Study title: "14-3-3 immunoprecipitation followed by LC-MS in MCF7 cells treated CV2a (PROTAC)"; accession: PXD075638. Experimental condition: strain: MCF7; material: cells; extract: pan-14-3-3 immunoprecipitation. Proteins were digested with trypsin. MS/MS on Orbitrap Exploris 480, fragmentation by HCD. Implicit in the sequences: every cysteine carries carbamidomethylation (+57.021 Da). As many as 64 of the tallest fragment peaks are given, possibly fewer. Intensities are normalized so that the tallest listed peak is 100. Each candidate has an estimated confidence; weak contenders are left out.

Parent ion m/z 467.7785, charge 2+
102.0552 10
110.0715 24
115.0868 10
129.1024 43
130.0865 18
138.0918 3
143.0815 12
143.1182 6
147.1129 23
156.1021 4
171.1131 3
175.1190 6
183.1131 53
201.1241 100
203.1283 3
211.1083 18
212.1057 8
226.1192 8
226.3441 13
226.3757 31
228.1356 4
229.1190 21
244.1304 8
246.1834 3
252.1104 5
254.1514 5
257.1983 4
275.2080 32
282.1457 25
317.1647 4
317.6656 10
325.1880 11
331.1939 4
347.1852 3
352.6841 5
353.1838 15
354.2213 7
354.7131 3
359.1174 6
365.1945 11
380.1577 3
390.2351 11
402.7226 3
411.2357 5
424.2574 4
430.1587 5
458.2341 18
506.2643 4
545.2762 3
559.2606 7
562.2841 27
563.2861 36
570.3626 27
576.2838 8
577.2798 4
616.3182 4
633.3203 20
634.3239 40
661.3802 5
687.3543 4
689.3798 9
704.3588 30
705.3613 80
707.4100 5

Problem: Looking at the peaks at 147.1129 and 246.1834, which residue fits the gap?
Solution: The gap is 99.0705, which matches valine (V), residue mass 99.0684.

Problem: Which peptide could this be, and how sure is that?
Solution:
- LNHPNIVK: 0.99

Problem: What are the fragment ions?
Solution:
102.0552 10 unknown
110.0715 24 imm. H
115.0868 10 unknown
129.1024 43 y1-H2O
130.0865 18 y1-NH3
138.0918 3 unknown
143.0815 12 unknown
143.1182 6 unknown
147.1129 23 y1
156.1021 4 unknown
171.1131 3 unknown
175.1190 6 unknown
183.1131 53 unknown
201.1241 100 unknown
203.1283 3 unknown
211.1083 18 b2-NH3
212.1057 8 unknown
226.1192 8 unknown
226.3441 13 unknown
226.3757 31 unknown
228.1356 4 b2
229.1190 21 unknown
244.1304 8 unknown
246.1834 3 y2
252.1104 5 unknown
254.1514 5 unknown
257.1983 4 unknown
275.2080 32 unknown
282.1457 25 unknown
317.1647 4 unknown
317.6656 10 unknown
325.1880 11 unknown
331.1939 4 unknown
347.1852 3 b3-H2O
352.6841 5 unknown
353.1838 15 unknown
354.2213 7 unknown
354.7131 3 unknown
359.1174 6 unknown
365.1945 11 b3
380.1577 3 unknown
390.2351 11 unknown
402.7226 3 y7-NH3++
411.2357 5 y7++
424.2574 4 unknown
430.1587 5 unknown
458.2341 18 unknown
506.2643 4 unknown
545.2762 3 unknown
559.2606 7 b5-NH3
562.2841 27 unknown
563.2861 36 unknown
570.3626 27 y5
576.2838 8 b5
577.2798 4 unknown
616.3182 4 unknown
633.3203 20 unknown
634.3239 40 unknown
661.3802 5 a6
687.3543 4 unknown
689.3798 9 b6
704.3588 30 unknown
705.3613 80 unknown
707.4100 5 y6

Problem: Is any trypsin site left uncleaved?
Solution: Missed sites: 0.

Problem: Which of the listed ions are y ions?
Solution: y1, y2, y5, y6 and y7.

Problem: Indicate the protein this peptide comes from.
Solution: Cyclin-dependent kinase 2 (CDK2, P24941), residues 58 to 65 (shared; other genes: 4).